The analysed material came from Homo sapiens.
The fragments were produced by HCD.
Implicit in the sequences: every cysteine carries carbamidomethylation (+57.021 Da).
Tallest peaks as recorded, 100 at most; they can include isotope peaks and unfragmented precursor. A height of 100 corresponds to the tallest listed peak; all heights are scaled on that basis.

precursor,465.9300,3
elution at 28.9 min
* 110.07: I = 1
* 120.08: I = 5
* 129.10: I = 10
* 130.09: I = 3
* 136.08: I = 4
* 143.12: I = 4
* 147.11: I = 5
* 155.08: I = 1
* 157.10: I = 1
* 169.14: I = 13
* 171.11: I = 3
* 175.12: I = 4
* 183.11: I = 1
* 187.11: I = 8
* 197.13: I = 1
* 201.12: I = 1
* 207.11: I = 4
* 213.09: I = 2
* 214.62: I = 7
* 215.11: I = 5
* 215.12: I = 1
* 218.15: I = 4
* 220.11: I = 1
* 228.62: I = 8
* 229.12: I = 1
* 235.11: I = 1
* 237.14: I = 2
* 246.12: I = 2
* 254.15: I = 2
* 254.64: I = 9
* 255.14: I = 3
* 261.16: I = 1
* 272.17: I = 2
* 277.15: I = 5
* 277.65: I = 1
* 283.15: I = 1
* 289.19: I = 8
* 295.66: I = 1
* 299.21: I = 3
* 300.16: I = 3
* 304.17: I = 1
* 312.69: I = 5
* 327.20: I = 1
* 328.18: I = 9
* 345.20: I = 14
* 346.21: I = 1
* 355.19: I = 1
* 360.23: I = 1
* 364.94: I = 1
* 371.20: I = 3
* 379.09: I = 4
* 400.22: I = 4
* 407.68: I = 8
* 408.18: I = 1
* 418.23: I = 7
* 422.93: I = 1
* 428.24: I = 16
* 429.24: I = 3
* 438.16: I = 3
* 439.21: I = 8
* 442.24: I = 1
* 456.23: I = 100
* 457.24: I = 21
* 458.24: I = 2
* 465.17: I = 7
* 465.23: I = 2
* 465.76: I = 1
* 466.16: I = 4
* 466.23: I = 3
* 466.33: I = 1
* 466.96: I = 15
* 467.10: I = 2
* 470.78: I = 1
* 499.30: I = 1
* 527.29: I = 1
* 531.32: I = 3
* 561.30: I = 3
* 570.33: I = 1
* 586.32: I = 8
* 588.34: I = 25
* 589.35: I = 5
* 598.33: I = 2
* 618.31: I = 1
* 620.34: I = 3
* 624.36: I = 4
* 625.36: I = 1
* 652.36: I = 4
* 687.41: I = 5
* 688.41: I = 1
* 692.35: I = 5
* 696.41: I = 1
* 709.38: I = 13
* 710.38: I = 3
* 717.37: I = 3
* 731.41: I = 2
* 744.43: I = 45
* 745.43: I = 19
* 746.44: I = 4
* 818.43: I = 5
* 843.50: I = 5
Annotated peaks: 147.11 is y1 +K | 218.15 is y2 +A | 289.19 is y3 +A | 418.23 is y4 +E | 531.32 is y5 +L | 588.34 is y6 +G | 687.41 is y7 +V | 744.43 is y8 +G | 843.50 is y9 +V | 470.78 is y10^2+ +P | 620.34 is y13^2+ +GNQ | 328.18 is b3 +RGN | 456.23 is b4 +Q | 228.62 is b4^2+ | 277.15 is b5^2+ +P | 652.36 is b6 +V | 709.38 is b7 +G | 355.19 is b7^2+ | 129.10 is y1-H2O | 130.09 is y1-NH3 | 201.12 is y2-NH3 | 400.22 is y4-H2O | 570.33 is y6-H2O | 439.21 is b4-NH3 | 220.11 is b4-NH3^2+ | 692.35 is b7-NH3 | 428.24 is a4 | 624.36 is a6 | 143.12 is GL-CO internal | 157.10 is VG internal | 169.14 is PV-CO internal | 171.11 is GL internal | 197.13 is PV internal | 254.15 is PVG internal | 300.16 is GLE internal | 327.20 is GVGL internal | 371.20 is GLEA internal | 229.12 is b4^2+ isotope | 277.65 is b5^2+ isotope | 457.24 is b4 isotope | 458.24 is b4 2nd isotope | 589.35 is y6 isotope | 625.36 is a6 isotope | 688.41 is y7 isotope | 710.38 is b7 isotope | 745.43 is y8 isotope | 746.44 is y8 2nd isotope
Proposed sequence: RGNQPVGVGLEAAK 0.99
Formula: C59H102N20O19
Monoisotopic mass: 1394.7630 Da
Cleavages seen: 12 of 13
From protein: Thrombospondin-2 (THBS2, P35442)
Position in protein: 627-640
Protein's organism: Homo sapiens
Measured neutral mass: 1394.768 Da
Residues whose order the peaks leave open: G2-N3